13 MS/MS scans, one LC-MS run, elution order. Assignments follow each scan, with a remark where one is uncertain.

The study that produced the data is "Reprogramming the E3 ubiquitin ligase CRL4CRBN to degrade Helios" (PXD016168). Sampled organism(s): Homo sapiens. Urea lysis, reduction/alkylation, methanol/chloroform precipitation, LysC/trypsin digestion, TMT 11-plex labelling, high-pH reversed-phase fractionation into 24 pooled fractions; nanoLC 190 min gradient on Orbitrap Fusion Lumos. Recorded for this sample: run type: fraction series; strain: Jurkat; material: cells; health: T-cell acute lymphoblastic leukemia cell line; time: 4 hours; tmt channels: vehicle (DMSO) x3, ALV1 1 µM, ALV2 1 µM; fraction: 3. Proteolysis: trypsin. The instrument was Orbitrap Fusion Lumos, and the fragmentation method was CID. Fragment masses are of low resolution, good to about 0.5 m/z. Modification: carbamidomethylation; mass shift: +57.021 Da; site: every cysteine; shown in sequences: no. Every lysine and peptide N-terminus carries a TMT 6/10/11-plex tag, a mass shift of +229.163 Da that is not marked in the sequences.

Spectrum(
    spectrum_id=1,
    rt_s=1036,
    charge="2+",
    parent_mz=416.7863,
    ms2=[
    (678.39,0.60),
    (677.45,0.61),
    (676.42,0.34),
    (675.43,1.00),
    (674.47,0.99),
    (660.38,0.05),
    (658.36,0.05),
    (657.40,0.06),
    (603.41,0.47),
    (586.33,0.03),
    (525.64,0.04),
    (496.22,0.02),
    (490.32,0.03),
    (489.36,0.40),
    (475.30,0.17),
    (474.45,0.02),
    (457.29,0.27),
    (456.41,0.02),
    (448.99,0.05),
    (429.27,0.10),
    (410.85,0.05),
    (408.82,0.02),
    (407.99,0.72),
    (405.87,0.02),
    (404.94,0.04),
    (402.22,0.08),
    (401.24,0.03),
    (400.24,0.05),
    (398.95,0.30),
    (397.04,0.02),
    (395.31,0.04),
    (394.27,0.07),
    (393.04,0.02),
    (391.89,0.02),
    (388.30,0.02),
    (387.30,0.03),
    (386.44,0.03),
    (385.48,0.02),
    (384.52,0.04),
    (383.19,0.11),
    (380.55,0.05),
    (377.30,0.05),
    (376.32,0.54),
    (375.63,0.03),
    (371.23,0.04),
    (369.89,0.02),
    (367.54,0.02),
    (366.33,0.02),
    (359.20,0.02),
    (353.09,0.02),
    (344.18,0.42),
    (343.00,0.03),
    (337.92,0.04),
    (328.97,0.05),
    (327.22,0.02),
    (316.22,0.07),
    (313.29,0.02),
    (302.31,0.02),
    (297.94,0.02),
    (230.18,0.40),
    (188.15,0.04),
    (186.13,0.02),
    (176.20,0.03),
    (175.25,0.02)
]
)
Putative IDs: no peptide assigned

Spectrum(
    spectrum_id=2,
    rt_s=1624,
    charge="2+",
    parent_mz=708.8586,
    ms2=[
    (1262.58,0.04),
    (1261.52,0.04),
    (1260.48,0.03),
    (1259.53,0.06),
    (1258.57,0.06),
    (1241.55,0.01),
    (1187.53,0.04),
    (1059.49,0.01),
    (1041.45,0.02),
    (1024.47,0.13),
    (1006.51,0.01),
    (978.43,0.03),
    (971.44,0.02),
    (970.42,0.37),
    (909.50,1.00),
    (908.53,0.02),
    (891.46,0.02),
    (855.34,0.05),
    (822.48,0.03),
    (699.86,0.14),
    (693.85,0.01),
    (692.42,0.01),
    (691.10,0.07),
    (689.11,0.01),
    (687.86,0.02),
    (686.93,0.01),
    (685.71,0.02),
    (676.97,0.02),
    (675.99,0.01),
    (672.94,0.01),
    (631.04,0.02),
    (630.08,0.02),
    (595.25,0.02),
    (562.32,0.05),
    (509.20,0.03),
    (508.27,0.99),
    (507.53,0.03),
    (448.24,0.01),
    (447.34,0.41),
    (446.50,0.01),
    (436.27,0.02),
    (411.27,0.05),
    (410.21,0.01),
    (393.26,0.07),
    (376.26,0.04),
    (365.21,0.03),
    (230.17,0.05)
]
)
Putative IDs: unknown

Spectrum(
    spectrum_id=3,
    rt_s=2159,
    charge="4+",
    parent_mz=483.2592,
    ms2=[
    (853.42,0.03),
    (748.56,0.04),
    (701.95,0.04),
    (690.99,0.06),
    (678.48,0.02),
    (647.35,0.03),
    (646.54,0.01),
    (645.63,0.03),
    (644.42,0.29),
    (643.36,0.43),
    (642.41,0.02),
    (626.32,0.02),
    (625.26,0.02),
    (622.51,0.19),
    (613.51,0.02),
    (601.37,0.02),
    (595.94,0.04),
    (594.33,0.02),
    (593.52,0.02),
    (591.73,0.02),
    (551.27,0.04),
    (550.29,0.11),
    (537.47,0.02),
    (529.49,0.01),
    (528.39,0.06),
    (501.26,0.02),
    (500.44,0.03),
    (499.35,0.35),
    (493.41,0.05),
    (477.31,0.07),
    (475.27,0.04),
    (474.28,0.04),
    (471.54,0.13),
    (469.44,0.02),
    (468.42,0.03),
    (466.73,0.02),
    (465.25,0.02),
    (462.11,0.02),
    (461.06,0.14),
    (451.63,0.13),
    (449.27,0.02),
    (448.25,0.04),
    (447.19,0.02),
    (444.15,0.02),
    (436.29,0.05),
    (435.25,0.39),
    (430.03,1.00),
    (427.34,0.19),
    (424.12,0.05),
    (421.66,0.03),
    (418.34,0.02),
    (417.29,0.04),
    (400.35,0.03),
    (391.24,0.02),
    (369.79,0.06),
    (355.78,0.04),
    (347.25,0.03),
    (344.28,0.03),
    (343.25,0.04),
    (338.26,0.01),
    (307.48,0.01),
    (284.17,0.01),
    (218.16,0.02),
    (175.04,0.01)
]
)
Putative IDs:
1. LAQDPYRLGHDPYR (0.85)
Modified residues: only the fixed ones
Formula: C84[13C]4H133N24[15N]O24
Monoisotopic mass: 1929.0060 Da
Share of listed intensity explained: 29%
Organism: Homo sapiens
Interpreted peaks:
343.25 b1
435.25 y3
436.29 y3 isotope
461.06 b10^3
499.35 b11^3
550.29 y4
551.27 y4 isotope
622.51 b9^2
690.99 b10^2
748.56 b11^2

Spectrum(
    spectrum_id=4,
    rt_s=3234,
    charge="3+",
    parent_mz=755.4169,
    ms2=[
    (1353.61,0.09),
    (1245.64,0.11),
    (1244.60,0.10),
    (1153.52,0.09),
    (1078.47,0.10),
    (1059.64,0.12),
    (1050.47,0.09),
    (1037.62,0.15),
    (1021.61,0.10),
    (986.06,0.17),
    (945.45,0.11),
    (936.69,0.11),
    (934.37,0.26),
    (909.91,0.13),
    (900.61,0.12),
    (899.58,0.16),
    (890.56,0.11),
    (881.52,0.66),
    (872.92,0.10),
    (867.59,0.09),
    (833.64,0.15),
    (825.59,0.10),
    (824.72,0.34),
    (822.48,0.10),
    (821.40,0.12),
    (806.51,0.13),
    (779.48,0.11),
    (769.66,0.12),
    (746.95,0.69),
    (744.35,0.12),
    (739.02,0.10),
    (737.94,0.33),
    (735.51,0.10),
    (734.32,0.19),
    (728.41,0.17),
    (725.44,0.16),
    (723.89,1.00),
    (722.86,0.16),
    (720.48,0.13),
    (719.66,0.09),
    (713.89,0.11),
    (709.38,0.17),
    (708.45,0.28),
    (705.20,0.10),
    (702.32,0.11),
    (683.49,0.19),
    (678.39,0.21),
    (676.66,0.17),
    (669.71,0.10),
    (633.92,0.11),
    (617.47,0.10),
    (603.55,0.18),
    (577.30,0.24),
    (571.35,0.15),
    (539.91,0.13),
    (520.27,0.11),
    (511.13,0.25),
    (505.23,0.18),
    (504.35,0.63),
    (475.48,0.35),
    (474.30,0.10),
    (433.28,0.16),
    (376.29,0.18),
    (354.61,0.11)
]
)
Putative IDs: unidentified

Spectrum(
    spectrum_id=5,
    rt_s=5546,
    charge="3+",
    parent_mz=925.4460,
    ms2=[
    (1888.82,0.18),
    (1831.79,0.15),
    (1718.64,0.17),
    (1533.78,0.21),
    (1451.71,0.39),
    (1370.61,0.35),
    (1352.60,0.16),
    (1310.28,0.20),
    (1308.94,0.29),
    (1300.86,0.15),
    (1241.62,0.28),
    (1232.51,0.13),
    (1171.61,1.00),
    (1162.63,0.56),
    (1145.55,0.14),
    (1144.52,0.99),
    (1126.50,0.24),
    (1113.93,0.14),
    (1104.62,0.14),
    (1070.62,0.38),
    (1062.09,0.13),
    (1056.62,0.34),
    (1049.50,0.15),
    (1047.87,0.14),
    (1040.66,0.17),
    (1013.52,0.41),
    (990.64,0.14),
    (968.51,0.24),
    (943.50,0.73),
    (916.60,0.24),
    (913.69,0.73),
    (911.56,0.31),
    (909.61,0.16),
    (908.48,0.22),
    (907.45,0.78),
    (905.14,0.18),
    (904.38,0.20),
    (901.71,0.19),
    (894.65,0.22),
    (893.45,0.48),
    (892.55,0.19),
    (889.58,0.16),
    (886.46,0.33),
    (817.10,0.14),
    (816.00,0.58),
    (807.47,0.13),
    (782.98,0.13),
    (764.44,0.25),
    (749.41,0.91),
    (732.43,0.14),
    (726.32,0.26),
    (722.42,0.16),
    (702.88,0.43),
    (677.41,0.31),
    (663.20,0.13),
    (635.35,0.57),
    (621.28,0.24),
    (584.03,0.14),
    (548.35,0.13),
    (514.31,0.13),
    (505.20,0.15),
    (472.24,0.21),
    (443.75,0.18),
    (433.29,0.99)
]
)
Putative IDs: unassigned

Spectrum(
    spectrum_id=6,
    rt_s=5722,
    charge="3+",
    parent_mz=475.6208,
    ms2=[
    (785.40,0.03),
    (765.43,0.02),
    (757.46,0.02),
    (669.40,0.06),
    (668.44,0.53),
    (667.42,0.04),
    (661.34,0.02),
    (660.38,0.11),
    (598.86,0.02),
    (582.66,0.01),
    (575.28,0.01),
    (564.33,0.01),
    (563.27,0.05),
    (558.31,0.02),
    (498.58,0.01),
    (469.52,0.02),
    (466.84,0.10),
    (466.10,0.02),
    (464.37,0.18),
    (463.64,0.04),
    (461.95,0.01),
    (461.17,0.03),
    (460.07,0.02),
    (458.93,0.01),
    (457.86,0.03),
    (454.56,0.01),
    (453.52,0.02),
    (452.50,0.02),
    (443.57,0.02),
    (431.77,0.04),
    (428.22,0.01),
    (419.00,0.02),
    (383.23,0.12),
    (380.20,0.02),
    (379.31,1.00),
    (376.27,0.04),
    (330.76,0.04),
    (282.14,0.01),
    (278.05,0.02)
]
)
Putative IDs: none found

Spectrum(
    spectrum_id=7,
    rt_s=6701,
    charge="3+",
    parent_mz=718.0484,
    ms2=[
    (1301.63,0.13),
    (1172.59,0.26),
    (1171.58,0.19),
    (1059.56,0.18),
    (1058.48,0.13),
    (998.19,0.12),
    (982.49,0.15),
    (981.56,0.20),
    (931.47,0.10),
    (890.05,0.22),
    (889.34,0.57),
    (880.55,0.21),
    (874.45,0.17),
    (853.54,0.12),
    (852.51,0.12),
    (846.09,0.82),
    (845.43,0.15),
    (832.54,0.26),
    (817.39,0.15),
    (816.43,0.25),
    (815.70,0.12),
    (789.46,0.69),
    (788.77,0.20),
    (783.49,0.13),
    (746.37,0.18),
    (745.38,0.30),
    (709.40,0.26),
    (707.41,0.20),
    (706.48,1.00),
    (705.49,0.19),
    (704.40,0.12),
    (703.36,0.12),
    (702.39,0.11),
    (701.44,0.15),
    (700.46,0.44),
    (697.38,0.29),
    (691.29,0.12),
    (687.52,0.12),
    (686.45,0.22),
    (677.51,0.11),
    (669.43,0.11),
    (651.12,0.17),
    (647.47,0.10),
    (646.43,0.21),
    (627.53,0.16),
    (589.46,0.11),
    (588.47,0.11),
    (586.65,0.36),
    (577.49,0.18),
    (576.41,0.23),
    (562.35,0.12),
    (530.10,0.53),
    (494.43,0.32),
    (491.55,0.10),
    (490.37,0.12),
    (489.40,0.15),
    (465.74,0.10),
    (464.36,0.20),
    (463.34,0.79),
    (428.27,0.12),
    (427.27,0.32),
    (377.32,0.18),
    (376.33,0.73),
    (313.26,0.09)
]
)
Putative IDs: none found

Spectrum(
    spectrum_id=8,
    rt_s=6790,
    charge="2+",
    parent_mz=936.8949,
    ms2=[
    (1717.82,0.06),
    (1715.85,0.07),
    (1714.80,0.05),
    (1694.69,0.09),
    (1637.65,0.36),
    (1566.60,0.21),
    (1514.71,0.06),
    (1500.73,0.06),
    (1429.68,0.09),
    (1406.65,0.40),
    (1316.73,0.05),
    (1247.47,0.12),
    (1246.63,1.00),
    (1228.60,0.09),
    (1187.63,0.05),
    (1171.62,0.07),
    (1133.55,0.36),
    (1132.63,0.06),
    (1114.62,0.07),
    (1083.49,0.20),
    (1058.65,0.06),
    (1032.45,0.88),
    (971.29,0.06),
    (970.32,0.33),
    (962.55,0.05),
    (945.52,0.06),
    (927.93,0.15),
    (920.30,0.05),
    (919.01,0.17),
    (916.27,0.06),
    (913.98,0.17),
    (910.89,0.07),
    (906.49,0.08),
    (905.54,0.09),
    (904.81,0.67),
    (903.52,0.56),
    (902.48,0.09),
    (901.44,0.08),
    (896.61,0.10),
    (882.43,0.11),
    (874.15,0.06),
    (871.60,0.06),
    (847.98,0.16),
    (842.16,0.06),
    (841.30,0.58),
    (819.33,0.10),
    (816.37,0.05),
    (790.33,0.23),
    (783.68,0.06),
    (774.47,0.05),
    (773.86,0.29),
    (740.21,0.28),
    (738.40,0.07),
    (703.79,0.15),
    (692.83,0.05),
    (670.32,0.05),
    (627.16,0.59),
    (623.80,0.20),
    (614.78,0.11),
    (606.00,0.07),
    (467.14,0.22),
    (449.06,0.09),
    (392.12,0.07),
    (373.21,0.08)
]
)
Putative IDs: no confident match

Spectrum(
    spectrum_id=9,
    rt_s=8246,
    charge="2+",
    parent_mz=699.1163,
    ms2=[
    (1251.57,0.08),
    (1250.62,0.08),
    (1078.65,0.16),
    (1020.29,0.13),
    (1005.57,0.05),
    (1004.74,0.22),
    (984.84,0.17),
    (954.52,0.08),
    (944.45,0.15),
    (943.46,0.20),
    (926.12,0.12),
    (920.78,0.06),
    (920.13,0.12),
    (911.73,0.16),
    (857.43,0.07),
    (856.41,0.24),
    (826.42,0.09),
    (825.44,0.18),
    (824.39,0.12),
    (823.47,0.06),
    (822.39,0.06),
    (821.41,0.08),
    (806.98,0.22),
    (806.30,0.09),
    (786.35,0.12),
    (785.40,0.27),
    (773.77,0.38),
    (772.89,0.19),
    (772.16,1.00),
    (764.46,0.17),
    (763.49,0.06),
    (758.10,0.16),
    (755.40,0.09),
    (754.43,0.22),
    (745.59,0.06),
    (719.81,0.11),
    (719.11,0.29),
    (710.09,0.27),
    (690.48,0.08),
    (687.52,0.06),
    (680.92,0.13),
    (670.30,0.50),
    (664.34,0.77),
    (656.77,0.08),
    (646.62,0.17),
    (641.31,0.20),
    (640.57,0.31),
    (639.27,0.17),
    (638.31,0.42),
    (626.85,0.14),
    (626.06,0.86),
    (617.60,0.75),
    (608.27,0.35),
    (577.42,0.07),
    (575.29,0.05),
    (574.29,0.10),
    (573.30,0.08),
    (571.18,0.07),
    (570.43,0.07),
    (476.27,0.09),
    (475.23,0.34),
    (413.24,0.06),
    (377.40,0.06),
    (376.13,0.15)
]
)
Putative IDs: not identified

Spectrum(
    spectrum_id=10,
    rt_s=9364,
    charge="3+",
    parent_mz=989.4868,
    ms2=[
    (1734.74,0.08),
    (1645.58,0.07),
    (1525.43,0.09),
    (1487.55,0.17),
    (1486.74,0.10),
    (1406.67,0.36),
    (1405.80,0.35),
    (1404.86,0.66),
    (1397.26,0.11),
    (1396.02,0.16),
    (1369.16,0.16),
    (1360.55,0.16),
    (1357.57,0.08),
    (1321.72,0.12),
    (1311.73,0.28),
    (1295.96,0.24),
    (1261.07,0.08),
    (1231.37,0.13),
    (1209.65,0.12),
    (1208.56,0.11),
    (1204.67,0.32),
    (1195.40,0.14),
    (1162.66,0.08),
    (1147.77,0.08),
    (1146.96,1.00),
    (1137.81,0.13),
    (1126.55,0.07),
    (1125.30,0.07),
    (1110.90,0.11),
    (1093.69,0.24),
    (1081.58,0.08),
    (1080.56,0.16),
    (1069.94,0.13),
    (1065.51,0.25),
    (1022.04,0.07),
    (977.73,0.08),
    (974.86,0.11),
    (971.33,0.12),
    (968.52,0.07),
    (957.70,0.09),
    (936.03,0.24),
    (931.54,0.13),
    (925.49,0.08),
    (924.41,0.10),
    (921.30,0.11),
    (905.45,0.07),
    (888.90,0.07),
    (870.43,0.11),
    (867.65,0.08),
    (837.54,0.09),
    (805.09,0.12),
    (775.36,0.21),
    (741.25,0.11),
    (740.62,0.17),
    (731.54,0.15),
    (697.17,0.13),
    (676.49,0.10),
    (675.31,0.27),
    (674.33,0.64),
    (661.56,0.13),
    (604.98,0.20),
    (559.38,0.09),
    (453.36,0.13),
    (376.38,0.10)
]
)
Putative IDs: not identified

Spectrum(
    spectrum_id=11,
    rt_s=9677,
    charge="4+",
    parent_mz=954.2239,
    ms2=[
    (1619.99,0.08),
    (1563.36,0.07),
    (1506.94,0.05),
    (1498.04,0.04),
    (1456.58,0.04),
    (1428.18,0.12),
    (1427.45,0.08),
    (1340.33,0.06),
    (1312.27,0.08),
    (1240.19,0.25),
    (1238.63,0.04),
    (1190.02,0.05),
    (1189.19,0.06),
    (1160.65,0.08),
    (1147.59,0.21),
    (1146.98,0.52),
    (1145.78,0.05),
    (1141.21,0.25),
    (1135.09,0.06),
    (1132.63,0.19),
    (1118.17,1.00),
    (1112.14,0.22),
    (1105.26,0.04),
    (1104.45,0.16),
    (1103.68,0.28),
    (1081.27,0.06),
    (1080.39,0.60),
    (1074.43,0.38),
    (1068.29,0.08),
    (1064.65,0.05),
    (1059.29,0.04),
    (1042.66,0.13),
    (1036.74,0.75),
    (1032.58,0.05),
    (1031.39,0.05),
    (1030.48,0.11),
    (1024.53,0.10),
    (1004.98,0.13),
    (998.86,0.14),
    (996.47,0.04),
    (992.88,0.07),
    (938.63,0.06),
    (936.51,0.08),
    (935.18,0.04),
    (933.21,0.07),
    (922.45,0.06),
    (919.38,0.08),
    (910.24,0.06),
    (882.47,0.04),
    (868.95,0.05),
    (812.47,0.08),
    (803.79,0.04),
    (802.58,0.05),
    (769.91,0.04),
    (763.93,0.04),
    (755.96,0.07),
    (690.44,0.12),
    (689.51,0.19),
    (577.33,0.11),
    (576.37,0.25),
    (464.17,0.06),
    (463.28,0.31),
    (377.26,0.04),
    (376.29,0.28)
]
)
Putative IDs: none found

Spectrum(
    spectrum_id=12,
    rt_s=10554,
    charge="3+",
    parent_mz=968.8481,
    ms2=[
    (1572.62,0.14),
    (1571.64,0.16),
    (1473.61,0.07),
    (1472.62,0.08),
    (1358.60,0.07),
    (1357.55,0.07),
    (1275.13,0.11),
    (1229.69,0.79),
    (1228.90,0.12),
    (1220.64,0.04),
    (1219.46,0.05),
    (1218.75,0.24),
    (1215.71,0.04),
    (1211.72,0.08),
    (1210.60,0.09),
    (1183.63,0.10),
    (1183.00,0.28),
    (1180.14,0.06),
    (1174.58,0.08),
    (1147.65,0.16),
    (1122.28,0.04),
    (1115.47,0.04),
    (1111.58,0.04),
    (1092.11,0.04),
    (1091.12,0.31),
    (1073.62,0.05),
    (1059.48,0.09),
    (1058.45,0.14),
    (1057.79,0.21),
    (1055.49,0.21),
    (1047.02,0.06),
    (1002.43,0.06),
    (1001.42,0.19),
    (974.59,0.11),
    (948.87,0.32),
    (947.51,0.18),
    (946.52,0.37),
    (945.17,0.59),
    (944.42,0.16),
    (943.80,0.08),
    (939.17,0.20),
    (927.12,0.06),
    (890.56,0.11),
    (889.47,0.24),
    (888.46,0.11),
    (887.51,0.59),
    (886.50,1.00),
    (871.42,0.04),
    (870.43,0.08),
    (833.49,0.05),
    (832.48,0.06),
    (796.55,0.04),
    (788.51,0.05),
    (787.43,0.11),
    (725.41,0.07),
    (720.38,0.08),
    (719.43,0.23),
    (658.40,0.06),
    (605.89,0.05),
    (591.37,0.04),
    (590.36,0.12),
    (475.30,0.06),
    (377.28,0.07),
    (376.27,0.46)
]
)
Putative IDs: no peptide assigned

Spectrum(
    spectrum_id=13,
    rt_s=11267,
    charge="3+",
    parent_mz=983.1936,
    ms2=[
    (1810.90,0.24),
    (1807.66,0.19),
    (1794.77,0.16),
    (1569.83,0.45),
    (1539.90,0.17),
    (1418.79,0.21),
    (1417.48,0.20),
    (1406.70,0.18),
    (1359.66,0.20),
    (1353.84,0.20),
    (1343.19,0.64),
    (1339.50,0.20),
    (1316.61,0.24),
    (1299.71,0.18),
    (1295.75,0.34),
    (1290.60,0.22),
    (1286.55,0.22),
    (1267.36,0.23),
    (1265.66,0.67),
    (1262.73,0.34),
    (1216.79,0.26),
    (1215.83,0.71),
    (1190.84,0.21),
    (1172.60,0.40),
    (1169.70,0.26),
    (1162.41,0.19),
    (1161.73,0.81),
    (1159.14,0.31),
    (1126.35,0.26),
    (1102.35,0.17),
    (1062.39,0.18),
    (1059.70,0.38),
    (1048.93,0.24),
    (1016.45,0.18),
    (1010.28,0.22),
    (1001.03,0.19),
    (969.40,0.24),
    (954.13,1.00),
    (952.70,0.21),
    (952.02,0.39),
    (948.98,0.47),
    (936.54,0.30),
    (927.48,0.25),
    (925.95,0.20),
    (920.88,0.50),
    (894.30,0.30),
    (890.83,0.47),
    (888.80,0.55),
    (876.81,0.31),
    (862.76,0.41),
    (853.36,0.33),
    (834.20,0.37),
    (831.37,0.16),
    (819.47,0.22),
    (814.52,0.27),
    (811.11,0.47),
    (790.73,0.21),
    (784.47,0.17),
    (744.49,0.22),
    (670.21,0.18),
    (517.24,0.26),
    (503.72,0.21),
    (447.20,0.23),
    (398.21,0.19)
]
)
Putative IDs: unknown